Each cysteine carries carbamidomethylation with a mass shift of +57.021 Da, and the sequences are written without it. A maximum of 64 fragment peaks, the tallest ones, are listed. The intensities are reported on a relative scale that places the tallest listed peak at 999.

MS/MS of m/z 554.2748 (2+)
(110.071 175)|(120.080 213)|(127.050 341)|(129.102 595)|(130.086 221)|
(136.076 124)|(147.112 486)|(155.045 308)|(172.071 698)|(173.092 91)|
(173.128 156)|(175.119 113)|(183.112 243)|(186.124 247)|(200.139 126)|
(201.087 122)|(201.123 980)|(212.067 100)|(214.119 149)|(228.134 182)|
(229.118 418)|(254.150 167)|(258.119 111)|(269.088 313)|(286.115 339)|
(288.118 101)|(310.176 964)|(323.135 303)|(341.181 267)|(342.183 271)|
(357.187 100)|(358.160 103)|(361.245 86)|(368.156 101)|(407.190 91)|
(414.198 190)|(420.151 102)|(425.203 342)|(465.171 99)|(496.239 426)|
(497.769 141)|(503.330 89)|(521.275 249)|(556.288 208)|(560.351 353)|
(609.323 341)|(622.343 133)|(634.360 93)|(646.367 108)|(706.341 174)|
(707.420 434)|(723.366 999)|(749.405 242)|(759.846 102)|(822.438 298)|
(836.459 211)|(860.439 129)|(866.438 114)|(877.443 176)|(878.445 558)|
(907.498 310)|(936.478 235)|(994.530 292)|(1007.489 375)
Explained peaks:
147.112 → y1 +K
310.176 → y2 +Y
425.203 → y3 +D
496.239 → y4 +A
609.323 → y5 +L
723.366 → y6 +N
822.438 → y7 +V
936.478 → y8 +N
172.071 → b2 +GN
286.115 → b3 +N
129.102 → y1-H2O
130.086 → y1-NH3
407.190 → y3-H2O
706.341 → y6-NH3
155.045 → b2-NH3
269.088 → b3-NH3
368.156 → b4-NH3
258.119 → a3
414.198 → internal NLAD
136.076 → imm(Y)
Match: GNNVNLADYK (very high)
PTMs: none
Cleavages seen: 8 of 9
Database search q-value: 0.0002
Source protein: Glutathione peroxidase (LOC100306570, C6SZX7)
Species: Glycine max
Another precursor seems to contribute: LSAEFGSLRK/2 at m/z 554.31, with b2 201.123, y4 503.330, y5 560.351, y6 707.420, y7 836.459, y8 907.498, y9 994.530

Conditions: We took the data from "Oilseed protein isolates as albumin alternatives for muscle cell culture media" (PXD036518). Conditions of this sample: organism: Glycine max; material: soybean protein isolate; extract: alkaline extraction, acid precipitation, soluble at pH 7.2, ultrafiltration 3 kDa. Enzyme: trypsin. Acquisition: HCD on Orbitrap Exploris 480.